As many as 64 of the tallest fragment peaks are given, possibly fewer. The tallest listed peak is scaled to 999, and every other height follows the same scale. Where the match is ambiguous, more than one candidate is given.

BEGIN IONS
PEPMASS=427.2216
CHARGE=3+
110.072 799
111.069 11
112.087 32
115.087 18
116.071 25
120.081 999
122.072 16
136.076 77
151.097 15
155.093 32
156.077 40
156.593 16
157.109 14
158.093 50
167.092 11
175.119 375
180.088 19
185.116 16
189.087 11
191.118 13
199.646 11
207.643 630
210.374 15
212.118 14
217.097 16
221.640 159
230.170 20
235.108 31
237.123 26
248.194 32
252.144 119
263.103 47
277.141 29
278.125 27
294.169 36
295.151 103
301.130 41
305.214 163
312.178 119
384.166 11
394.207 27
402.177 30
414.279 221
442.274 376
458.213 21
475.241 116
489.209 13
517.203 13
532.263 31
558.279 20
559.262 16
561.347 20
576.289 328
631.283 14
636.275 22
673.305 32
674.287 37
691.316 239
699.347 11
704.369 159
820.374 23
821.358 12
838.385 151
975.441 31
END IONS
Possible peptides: {"[TMTpro]-HFDTYHR": "high, 99%"}
Modified residues: a TMTpro tag on the N-terminus
Monoisotopic mass: 1278.6430 Da
Precursor mass error: -0.0 ppm
Intensity explained: 79%
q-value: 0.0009
Source protein: Plakophilin-2 (PKP2, Q99959)
Precursor neutral mass: 1278.643 Da
Ions assigned: 110.072 Imm-H, 112.087 Imm-R-NH3, 120.081 Imm-F, 136.076 Imm-Y, 156.593 y2++, 157.109 y1-H2O, 158.093 y1-NH3, 175.119 y1, 221.640 b1++, 235.108 internal-FD-CO, 263.103 internal-FD, 294.169 y2-H2O, 295.151 y2-NH3, 301.130 internal-YH, 305.214 intact tag, 312.178 y2, 384.166 internal-TYH-H2O, 394.207 b4-H2O++, 402.177 internal-TYH, 414.279 a1, 442.274 b1, 458.213 y3-NH3, 475.241 y3, 517.203 internal-DTYH, 558.279 y4-H2O, 559.262 y4-NH3, 561.347 a2, 576.289 y4, 673.305 y5-H2O, 674.287 y5-NH3, 691.316 y5, 704.369 b3, 820.374 y6-H2O, 821.358 y6-NH3, 838.385 y6

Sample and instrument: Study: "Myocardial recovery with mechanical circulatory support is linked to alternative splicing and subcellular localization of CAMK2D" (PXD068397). The sample analysed here came from Homo sapiens. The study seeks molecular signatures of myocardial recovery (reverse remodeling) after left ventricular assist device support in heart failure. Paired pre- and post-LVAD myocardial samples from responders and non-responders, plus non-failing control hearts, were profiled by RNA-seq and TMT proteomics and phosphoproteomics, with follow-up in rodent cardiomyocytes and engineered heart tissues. Heart tissue reduced/alkylated (TCEP, chloroacetamide), SP3 Lys-C/trypsin digestion, TiO2 then Fe-NTA phosphopeptide enrichment, TMTpro labelling, high-pH reversed-phase fractionation into 12 fractions, nanoLC C18 on Q Exactive HF-X, DDA top15 HCD. Cleavage enzyme: trypsin. Measured on Q Exactive HF-X. Multiply charged fragments may be listed at their singly charged m/z, since the data were charge-deconvoluted.